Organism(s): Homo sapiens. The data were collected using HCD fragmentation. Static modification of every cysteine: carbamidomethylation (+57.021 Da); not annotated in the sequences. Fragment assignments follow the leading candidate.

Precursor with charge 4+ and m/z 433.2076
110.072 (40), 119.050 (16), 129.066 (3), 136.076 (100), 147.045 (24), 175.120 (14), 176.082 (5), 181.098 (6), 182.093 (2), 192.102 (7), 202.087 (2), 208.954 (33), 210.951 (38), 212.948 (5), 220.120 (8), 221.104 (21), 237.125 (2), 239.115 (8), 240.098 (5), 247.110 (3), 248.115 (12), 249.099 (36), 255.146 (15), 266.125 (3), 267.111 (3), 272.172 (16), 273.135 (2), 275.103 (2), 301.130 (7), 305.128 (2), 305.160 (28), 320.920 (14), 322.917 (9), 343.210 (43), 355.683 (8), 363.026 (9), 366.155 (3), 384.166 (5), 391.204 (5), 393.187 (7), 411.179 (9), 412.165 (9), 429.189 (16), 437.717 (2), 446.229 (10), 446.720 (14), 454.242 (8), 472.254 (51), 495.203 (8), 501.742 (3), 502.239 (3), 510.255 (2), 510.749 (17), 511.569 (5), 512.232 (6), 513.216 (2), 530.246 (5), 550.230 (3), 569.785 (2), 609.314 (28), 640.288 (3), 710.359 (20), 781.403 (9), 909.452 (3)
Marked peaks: 175.120 y1 +R, 272.172 y2 +P, 343.210 y3 +A, 472.254 y4 +E, 609.314 y5 +H, 305.160 y5++, 710.359 y6 +T, 355.683 y6++, 781.403 y7 +A, 391.204 y7++, 909.452 y8 +Q, 569.785 y10++ +TQ, 429.189 b3 +YQH, 411.179 b6++ +YTQ, 255.146 y2-NH3, 454.242 y4-H2O, 446.229 y8-H2O++, 446.720 y8-NH3++, 510.255 y9-H2O++, 510.749 y9-NH3++, 275.103 b2-NH3, 412.165 b3-NH3, 221.104 int. TH-H2O, 239.115 int. TH, 249.099 int. HE-H2O, 266.125 int. QH, 267.111 int. HE, 273.135 int. HY-CO, 301.130 int. HY, 110.072 immonium H, 136.076 immonium Y
Putative peptide: YQHYTQQATHEAPR (99%)
Chemical formula: C75H108N24O24
Bonds covered: 10 of 13
Taxon: Homo sapiens